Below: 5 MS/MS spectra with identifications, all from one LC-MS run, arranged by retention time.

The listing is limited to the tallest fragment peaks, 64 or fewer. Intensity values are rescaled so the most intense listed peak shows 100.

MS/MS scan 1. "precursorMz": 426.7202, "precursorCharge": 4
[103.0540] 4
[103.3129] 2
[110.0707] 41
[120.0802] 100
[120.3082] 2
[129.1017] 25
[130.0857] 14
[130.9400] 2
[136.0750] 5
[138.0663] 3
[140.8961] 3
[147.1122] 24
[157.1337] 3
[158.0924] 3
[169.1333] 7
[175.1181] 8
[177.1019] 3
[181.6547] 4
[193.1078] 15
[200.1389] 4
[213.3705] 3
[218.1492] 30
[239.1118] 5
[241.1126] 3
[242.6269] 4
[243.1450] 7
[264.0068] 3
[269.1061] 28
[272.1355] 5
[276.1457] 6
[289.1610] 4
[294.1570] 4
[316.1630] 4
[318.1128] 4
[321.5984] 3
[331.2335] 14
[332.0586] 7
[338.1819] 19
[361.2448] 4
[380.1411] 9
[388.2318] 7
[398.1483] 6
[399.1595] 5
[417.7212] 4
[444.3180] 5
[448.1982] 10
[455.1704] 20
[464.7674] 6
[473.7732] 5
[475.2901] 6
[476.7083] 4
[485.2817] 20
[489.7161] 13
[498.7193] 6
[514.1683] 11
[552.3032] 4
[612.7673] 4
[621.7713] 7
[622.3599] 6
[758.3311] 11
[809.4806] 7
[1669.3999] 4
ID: HMEGFGVHTYTLIAK (firm, 99%)
Order taken from the database: H1-M2, F5-V7, Y10-T11
Peak labels: 147.1122: y1 +K; 218.1492: y2 +A; 331.2335: y3 +I; 444.3180: y4 +L; 809.4806: y7 +TYT; 473.7732: y8++ +H; 269.1061: b2 +HM; 398.1483: b3 +E; 455.1704: b4 +G; 758.3311: b7 +FGV; 448.1982: b8++ +H; 498.7193: b9++ +T; 129.1017: y1-H2O; 130.0857: y1-NH3; 200.1389: y2-H2O; 464.7674: y8-H2O++; 380.1411: b3-H2O; 489.7161: b9-H2O++; 621.7713: b11-H2O++; 241.1126: a2; 239.1118: int(HT); 294.1570: int(GVH); 318.1128: int(MEG); 338.1819: int(VHT); 110.0707: Imm-H; 120.0802: Imm-F; 136.0750: Imm-Y

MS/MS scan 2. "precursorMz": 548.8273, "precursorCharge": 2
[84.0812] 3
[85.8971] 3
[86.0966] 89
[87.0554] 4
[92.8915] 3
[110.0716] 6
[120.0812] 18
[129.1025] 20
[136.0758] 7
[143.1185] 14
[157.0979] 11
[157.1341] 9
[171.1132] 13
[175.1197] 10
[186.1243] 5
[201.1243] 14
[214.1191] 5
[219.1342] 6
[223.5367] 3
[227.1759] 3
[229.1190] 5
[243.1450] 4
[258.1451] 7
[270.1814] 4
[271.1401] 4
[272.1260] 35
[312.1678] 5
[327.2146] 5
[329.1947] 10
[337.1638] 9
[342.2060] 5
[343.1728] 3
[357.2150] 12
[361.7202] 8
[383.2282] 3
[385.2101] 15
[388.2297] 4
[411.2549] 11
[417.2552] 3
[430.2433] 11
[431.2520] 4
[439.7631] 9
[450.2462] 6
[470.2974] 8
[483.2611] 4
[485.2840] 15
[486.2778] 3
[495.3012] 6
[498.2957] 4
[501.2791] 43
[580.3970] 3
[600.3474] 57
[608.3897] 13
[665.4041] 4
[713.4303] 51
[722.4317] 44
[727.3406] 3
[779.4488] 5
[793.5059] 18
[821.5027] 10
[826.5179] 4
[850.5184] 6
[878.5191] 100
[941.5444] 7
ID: GVNLLVATPGR (firm, 99%)
Order taken from the database: G1-V2, P9-G10
Peak labels: 175.1197: y1 +R; 329.1947: y3 +PG; 430.2433: y4 +T; 501.2791: y5 +A; 600.3474: y6 +V; 713.4303: y7 +L; 826.5179: y8 +L; 157.0979: b2 +GV; 271.1401: b3 +N; 312.1678: y3-NH3; 129.1025: a2; 243.1450: a3; 143.1185: int(VA-CO); 171.1132: int(VA); 186.1243: int(VN-CO); 214.1191: int(VN); 227.1759: int(LL); 86.0966: Imm-L/I; 87.0554: Imm-N

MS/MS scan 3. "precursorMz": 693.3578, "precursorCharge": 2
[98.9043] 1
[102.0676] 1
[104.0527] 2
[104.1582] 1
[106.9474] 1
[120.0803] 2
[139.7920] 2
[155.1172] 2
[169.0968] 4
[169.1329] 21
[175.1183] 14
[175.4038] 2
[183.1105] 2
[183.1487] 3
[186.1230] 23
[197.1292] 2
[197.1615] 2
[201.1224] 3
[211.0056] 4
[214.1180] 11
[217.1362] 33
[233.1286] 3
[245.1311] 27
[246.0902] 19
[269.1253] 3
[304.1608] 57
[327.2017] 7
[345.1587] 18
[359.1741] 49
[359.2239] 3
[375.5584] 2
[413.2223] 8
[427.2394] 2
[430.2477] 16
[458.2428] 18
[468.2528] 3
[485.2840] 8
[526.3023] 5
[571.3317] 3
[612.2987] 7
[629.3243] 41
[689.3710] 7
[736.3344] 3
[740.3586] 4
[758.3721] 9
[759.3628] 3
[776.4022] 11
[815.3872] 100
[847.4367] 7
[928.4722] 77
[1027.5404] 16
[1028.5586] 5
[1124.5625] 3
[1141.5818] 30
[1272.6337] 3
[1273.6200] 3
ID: IMNVLGEPIDER (firm, 99%)
Order taken from the database: P8-D10
Peak labels: 175.1183: y1 +R; 304.1608: y2 +E; 629.3243: y5 +PID; 758.3721: y6 +E; 815.3872: y7 +G; 928.4722: y8 +L; 1027.5404: y9 +V; 1141.5818: y10 +N; 1272.6337: y11 +M; 245.1311: b2 +IM; 359.1741: b3 +N; 458.2428: b4 +V; 571.3317: b5 +L; 612.2987: y5-NH3; 1124.5625: y10-NH3; 740.3586: b7-NH3; 217.1362: a2; 430.2477: a4; 186.1230: int(NV-CO); 214.1180: int(NV); 246.0902: int(MN); 327.2017: int(NVL); 345.1587: int(MNV); 104.0527: Imm-M

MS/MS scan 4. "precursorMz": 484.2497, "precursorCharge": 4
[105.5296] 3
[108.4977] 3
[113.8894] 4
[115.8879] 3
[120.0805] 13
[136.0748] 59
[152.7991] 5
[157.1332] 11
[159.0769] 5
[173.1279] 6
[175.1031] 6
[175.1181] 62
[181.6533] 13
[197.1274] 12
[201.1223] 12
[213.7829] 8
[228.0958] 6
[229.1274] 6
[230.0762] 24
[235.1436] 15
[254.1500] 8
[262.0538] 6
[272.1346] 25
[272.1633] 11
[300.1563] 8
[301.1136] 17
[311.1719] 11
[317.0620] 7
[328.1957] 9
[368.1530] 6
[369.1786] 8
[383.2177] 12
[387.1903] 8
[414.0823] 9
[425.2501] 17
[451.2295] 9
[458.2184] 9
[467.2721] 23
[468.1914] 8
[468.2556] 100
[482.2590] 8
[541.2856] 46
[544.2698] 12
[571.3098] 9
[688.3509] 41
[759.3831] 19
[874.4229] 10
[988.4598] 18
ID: LASLADLYVNDAFGTAHR (firm, 99%)
Order taken from the database: L1-S3, L4-D6, L7-Y8, G14-T15, A16-H17
Peak labels: 175.1181: y1 +R; 383.2177: y3 +AH; 541.2856: y5 +GT; 688.3509: y6 +F; 759.3831: y7 +A; 874.4229: y8 +D; 988.4598: y9 +N; 544.2698: y10++ +V; 272.1633: b3 +LAS; 571.3098: b6 +LAD; 254.1500: b3-H2O; 157.1332: a2; 159.0769: int(AS); 173.1279: int(SL-CO); 201.1223: int(SL); 230.0762: int(ND); 300.1563: int(LAD); 301.1136: int(NDA); 387.1903: int(SLAD); 120.0805: Imm-F; 136.0748: Imm-Y

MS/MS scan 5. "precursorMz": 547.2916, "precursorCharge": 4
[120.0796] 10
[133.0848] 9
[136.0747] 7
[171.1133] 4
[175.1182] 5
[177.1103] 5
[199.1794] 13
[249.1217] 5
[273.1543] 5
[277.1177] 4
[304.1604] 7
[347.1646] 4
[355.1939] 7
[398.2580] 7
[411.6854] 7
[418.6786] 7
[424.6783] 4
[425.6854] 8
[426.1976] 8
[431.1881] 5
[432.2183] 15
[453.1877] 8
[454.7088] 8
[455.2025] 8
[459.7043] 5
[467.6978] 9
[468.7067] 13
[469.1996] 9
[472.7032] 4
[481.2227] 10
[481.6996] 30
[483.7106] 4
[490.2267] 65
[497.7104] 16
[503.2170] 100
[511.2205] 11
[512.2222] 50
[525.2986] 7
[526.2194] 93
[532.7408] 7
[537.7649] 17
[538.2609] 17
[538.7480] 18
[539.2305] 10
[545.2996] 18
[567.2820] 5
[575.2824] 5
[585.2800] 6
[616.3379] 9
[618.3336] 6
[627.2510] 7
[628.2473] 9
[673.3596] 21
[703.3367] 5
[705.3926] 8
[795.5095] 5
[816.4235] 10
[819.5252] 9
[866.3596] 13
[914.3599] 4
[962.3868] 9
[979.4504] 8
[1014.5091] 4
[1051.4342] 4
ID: IPSAVGYQPTLASDLGALQER (good, 90%)
Order taken from the database: I1-G6, Y7-Q8, P9-L15
Peak labels: 175.1182: y1 +R; 304.1604: y2 +E; 432.2183: y3 +Q; 545.2996: y4 +L; 273.1543: y4++; 616.3379: y5 +A; 673.3596: y6 +G; 525.2986: b6; 816.4235: b8 +YQ; 136.0747: Imm-Y

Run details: Derived from Arabidopsis thaliana. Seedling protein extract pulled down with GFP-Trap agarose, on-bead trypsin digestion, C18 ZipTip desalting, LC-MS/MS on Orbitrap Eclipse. Recorded for this sample: material: seedlings; time: 1 week old; genotype: wild type; treatment: GFP-Trap pull-down; extract: GFP-Trap immunoprecipitate, on-bead digest. Digestion was done with trypsin. Tandem mass spectra were obtained on Orbitrap Eclipse by means of HCD fragmentation.